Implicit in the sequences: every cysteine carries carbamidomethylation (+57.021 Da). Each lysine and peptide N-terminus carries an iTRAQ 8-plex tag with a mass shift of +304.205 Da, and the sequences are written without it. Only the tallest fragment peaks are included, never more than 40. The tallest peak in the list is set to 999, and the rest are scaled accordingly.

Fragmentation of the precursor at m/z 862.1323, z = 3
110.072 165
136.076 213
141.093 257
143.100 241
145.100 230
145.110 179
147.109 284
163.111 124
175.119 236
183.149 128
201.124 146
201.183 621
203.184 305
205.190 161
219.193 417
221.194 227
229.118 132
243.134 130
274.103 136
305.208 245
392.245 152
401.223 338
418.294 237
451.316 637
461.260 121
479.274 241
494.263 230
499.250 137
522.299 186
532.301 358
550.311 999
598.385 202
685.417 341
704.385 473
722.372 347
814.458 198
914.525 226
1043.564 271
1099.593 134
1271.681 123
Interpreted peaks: 451.316 = y1, 598.385 = y2, 685.417 = y3, 814.458 = y4, 1099.593 = y7, 392.245 = b1, 479.274 = b2, 550.311 = b3, 704.385 = b5, 914.525 = b7, 1043.564 = b8, 1271.681 = b10, 461.260 = b2-18, 532.301 = b3-18, 201.124 = LD-28 internal, 229.118 = LD internal, 243.134 = LE internal, 274.103 = TGD internal, 494.263 = PGPLE internal
Possible identities:
- SSAPGPLELDLTGDLESFK - confident, 99%
Modified residues: only the fixed ones
Molecular formula: C101[13C]14H186N26[15N]2O38
Mass error: -5.5 ppm
Backbone bonds with an ion: 12 of 18
From protein: Rho GDP-dissociation inhibitor 1 (ARHGDIA, P52565)
Observed mass: 2583.375 Da
Specificity: one end was not made by the enzyme

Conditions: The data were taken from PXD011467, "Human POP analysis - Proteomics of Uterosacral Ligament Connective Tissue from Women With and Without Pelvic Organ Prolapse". The sample derives from Homo sapiens. Sample details: material: uterosacral ligament connective tissue. enzyme=trypsin. The mass spectrometer used for acquisition was Q Exactive.